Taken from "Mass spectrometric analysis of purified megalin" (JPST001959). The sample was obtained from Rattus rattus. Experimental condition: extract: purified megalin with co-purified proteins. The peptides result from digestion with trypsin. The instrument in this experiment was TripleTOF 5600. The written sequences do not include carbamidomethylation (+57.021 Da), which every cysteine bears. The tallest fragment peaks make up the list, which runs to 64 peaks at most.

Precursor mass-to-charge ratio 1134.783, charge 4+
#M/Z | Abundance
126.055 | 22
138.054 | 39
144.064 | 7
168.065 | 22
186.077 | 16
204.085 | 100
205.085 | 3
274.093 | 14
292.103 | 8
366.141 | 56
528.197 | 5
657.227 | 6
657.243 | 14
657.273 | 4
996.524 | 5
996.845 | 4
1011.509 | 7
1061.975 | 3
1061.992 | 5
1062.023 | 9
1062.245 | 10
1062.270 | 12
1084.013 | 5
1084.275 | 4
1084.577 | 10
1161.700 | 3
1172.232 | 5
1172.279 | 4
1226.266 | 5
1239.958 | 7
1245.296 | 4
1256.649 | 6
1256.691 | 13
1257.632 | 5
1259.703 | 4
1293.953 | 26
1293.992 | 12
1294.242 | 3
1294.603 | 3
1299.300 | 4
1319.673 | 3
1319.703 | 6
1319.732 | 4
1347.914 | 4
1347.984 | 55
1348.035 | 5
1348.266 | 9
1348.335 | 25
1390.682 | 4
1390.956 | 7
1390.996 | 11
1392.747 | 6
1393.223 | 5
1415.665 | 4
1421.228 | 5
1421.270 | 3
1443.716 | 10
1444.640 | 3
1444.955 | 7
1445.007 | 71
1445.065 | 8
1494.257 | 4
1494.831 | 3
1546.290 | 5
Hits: unidentified
Observed mass: 4535.103 Da